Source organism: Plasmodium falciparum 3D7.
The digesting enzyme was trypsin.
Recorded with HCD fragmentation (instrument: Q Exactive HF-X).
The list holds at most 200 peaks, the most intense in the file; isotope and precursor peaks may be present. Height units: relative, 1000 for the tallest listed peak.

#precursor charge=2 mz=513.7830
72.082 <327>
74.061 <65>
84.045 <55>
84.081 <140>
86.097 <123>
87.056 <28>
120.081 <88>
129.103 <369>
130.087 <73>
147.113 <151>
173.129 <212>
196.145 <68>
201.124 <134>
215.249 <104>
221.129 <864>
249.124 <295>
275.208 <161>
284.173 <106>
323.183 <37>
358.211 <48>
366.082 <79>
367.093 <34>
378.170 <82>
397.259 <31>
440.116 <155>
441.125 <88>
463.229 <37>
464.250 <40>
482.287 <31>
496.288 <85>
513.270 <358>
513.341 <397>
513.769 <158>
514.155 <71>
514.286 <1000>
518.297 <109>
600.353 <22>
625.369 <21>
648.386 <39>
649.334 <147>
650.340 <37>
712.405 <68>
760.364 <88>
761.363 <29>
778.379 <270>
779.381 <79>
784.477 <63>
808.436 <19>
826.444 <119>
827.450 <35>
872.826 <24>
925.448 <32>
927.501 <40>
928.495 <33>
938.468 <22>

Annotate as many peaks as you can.
147.113 y1; 284.173 y2; 397.259 y3; 625.369 y5; 712.405 y6; 826.444 y7; 927.501 y8; 464.250 y8²⁺; 201.124 b2; 129.103 y1-H2O; 130.087 y1-NH3; 808.436 y7-H2O; 173.129 a2; 72.082 V immonium; 74.061 T immonium; 84.081 K-NH3 immonium; 86.097 L/I immonium; 87.056 N immonium; 827.450 y7 13C

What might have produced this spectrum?
VTNSDIIHK [confident]